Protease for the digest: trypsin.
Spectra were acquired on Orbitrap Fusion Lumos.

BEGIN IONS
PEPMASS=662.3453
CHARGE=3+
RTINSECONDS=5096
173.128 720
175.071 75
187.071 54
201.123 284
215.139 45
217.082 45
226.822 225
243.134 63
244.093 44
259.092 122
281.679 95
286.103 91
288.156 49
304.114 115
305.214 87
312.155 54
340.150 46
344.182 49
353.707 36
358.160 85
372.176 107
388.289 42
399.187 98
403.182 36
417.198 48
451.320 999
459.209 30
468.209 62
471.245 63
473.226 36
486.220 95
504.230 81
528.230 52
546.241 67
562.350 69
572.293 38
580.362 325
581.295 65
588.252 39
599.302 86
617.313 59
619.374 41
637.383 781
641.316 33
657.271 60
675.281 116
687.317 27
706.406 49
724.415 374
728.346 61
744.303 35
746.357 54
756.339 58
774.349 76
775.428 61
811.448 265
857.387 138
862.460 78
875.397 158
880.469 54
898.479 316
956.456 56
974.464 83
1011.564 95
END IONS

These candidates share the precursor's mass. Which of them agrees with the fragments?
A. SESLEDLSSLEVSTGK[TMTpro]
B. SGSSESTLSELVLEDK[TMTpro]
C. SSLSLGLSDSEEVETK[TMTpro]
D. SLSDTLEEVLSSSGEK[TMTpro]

It's D: SLSDTLEEVLSSSGEK[TMTpro].

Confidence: 99%
Interpreted peaks:
- y1, 451.320
- y3, 637.383
- a2, 173.128
- y4, 724.415
- y2, 580.362
- y6, 898.479
- b2, 201.123
- y5, 811.448
- b8, 875.397
- b8-H2O, 857.387
- int EE, 259.092
- int SDT, 304.114
- int LEE, 372.176
- y7, 1011.564
- y2-H2O^2, 281.679
- b5-H2O, 486.220
- int SDT-H2O, 286.103
- tag ion, 305.214
- b6-H2O, 599.302
- int EEV, 358.160
- b9, 974.464
- b5, 504.230
- int SS, 175.071
- y2-H2O, 562.350
- int LEEV, 471.245
- int LE, 243.134
- b7-H2O, 728.346
- b6, 617.313
- b9-H2O, 956.456
- int GE, 187.071
- y6-H2O, 880.469
- b7, 746.357
- y4-H2O, 706.406
- int TLE, 344.182
- b3, 288.156
- int LSDT, 417.198
- int EEV-H2O, 340.150
- int TL, 215.139
- int DT, 217.082
- y3-H2O, 619.374
- y4-H2O^2, 353.707
- b4, 403.182
- int TLEE, 473.226
- int DTLE, 459.209